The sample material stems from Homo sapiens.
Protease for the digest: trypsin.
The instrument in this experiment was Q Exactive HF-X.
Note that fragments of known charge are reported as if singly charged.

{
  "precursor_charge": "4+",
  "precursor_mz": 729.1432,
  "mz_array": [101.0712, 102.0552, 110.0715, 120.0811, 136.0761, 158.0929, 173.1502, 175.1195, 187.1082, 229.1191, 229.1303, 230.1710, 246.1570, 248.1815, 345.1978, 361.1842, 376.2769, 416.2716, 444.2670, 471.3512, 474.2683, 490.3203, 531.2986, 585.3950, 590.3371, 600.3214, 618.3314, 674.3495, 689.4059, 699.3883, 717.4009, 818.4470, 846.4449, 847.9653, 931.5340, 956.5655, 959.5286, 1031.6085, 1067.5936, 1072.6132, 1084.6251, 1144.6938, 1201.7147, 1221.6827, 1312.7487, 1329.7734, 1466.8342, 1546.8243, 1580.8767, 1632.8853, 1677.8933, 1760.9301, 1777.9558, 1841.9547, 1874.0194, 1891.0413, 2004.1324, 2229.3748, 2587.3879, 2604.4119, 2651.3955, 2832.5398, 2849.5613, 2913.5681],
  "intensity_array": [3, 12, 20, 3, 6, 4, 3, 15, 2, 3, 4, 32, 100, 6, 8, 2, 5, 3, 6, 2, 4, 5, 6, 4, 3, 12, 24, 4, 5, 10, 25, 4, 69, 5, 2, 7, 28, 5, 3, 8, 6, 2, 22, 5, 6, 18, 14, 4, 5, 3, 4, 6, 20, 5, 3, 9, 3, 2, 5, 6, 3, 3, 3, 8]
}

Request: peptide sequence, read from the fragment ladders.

Precursor at m/z 729.1432 and 4+, hence neutral mass 2912.544 Da.

y ladder from the C-terminus, baseline water + proton = 19.018:
y1 175.1195: +156.1017 = R
y2 246.1570: +71.0375 = A
y3 361.1842: +115.0272 = D
y4 474.2683: +113.0841 = L/I
y6 674.3495: +200.0812 = a gap that fits A + E (order open)
y7 1031.6085: +357.2590 = K(+229.16)
y8 1144.6938: +113.0853 = L/I
y9 1201.7147: +57.0209 = G
y10 1329.7734: +128.0587 = Q
y11 1466.8342: +137.0608 = H
y12 1580.8767: +114.0425 = N
y14 1841.9547: +261.0780 = a gap that fits C(+57.02) + T, or M(+15.99) + N (order open)
Last y -> MH+ (whole peptide): 1071.60 = an unassigned stretch

Reading the b ions from the N-terminus, with a proton (1.007) as the start:
b1 345.1978: +344.1905 = D with the terminal +229.16
b2 444.2670: +99.0692 = V
b3 531.2986: +87.0316 = S
b4 618.3314: +87.0328 = S
b5 717.4009: +99.0695 = V
b6 846.4449: +129.0440 = E
b7 959.5286: +113.0837 = L/I
b8 1072.6132: +113.0846 = L/I

Sequence with mass gaps: [+229.1629]-DVSSVELL[261.0780 Da]NHQGLK[+229.1629][200.0812 Da]LDAR. Mass does not tell L from I, so L stands for either.

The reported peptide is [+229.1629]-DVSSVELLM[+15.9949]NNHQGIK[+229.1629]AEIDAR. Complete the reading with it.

M[+15.9949]N accounts for the 261.0780 gap (calc. 261.078).
AE accounts for the 200.0812 gap (calc. 200.080).
Whole peptide: calculated 2912.543 Da, measured 2912.544.

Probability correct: 0.99
Ions assigned:
246.1570 y2
846.4449 b6
230.1710 tag ion
959.5286 b7
717.4009 b5
618.3314 b4
1201.7147 y9
1777.9558 y14-64
110.0715 Imm-H
1329.7734 y10
175.1195 y1
1466.8342 y11
600.3214 b4-18
102.0552 Imm-E
699.3883 b5-18
1891.0413 y15-64
2913.5681 precursor
345.1978 b1
1072.6132 b8
2604.4119 b20-64
1312.7487 y10-17
531.2986 b3
444.2670 b2
1031.6085 y7
1580.8767 y12
689.4059 a5
1841.9547 y14
847.9653 y13^2
229.1303 y2-17
1677.8933 y13-17
818.4470 a6
158.0929 y1-17
674.3495 y6
474.2683 y4
2651.3955 b20-17
229.1191 internal VE
2004.1324 y16-64
590.3371 a4
101.0712 Imm-Q
416.2716 a2
471.3512 internal IK[+229.1629]
1144.6938 y8
931.5340 a7
361.1842 y3
187.1082 internal VS